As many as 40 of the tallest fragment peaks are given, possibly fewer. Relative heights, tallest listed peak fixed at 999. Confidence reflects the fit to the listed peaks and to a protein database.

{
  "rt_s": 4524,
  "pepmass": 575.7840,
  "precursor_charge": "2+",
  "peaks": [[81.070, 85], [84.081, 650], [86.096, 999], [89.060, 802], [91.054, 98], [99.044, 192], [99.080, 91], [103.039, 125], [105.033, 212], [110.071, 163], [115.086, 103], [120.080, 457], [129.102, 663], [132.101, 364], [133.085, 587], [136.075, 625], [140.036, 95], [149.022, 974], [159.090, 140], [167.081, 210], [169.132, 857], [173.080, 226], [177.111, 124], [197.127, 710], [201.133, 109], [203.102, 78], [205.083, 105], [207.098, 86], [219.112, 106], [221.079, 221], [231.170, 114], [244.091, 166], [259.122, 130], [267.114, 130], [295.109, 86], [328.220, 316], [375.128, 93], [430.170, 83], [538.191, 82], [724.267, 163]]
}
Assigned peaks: y1 +I 132.101, y2 +V 231.170, y3 +P 328.220, b2 +YM 295.109, b4 +DQ 538.191, b5 +W 724.267, a2 267.114, int. MDQ 375.128, int. DQW 430.170, imm L/I 86.096, imm Y 136.075, imm W 159.090
Sequence: YMDQWVPVI
How sure: 0.99
Mods: none | Theoretical neutral mass: 1149.5529 Da | Bond coverage: 6 of 8 | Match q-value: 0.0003 | Protein match: Growth arrest and DNA damage-inducible protein GADD45 alpha (GADD45A, P24522)

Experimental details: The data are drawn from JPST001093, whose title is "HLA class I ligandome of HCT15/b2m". The sample derives from Homo sapiens. Immunopeptidomics study profiling the HLA class I ligandome (peptides presented by HLA class I) of the colorectal cancer cell line HCT15 carrying beta-2-microglobulin (HCT15/b2m). HLA class I complexes were immunoprecipitated with the W6/32 antibody and the eluted peptides analysed by LC-MS/MS; a single run is deposited. Measurement was carried out with no protease digestion. MS instrument: Q Exactive.